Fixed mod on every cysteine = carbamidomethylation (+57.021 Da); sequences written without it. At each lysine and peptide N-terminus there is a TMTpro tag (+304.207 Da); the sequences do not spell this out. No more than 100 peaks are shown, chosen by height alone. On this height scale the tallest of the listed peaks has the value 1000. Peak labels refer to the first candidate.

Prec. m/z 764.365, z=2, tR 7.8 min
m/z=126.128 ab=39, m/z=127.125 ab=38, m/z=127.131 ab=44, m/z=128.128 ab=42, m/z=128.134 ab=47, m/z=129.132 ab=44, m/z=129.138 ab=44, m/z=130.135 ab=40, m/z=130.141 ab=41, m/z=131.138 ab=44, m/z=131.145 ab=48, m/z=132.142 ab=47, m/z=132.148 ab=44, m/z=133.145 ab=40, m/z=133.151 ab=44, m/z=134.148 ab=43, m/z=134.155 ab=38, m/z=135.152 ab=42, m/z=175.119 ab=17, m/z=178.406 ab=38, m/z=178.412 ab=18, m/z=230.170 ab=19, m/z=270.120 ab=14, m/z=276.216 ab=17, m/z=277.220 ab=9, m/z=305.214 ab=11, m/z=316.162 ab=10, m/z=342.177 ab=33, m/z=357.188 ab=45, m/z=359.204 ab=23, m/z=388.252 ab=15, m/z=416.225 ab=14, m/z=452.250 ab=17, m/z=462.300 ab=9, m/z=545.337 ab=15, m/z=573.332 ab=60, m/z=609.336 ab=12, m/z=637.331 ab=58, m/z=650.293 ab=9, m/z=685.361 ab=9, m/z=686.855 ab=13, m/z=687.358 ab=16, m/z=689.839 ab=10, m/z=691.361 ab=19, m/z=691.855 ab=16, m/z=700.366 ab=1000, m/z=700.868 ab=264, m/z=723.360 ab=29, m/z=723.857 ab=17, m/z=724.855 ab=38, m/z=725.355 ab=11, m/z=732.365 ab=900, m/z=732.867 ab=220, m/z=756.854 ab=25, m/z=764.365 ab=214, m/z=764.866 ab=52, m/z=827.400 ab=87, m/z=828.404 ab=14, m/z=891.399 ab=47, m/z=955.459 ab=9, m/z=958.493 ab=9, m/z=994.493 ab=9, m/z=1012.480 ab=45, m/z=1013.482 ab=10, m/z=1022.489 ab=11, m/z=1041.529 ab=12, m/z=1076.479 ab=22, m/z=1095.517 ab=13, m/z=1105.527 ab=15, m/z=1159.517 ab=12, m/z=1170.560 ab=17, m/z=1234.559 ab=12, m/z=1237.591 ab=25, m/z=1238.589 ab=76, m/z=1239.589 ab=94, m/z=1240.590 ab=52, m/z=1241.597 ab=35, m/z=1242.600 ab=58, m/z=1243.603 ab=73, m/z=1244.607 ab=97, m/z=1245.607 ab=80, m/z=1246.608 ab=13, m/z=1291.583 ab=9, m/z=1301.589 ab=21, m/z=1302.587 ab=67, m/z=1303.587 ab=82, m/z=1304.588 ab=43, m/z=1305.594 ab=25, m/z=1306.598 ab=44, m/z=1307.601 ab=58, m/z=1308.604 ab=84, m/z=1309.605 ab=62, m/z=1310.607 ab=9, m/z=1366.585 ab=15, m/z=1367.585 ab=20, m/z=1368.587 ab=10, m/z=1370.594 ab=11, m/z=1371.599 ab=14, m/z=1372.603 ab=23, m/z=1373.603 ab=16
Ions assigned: 175.119 y(1)+ +R | 359.204 y(3)+ +PS | 650.293 y(6)+ +GSM[Oxidation] | 891.399 y(9)+ +PGS | 1076.479 y(11)+ +GQ | 452.250 b(1)+ +M[Oxidation] | 637.331 b(3)+ +GQ | 1022.489 b(8)+ | 342.177 y(3)-NH3+ | 827.400 y(9)-CH4SO+ | 955.459 y(10)-CH4SO+ | 1012.480 y(11)-CH4SO+ | 573.332 b(3)-CH4SO+ | 958.493 b(8)-CH4SO+ | 1105.527 b(9)-CH4SO+ | 609.336 a(3)+ | 994.493 a(8)+ | 732.365 precursor-CH4SO++ | 764.365 precursor++ | 305.214 tag ion | 126.128 reporter | 127.125 reporter | 127.131 reporter | 128.128 reporter | 128.134 reporter | 129.132 reporter | 129.138 reporter | 130.135 reporter | 130.141 reporter | 131.138 reporter | 131.145 reporter | 132.142 reporter | 132.148 reporter | 133.145 reporter | 133.151 reporter | 134.148 reporter | 134.155 reporter | 135.152 reporter | 732.867 precursor-CH4SO++ iso1 | 764.866 precursor++ iso1 | 828.404 y(9)-CH4SO+ iso1 | 1013.482 y(11)-CH4SO+ iso1
Potential peptides:
- M[Oxidation]GQPGSGSM[Oxidation]PSR (confidence 0.90)
Mods: oxidation on M1 and oxidation on M9; Calculated monoisotopic mass: 1526.7142 Da; Matched intensity: 47%; Cleavages seen: 6 of 11; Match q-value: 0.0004; Source protein: Ataxin-2 (ATXN2, Q99700); Protein's organism: Homo sapiens; Stretches of unproven order: G2-Q3, P4-S6, G7-S8, P10-S11

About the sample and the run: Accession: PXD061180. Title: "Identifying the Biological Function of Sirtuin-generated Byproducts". The sample material stems from Homo sapiens. Conditions of this sample: strain: HCT116; material: cell lysate; extract: soluble fraction after 48-58 °C heat gradient; multiplexed treatments: water control, O-acetyl-ADP-ribose, ADP-ribose, nicotinamide, NAD, AMP (1 mM each). The digest was prepared with trypsin. Peptides were fragmented with HCD and the spectra were recorded on Orbitrap Fusion Lumos.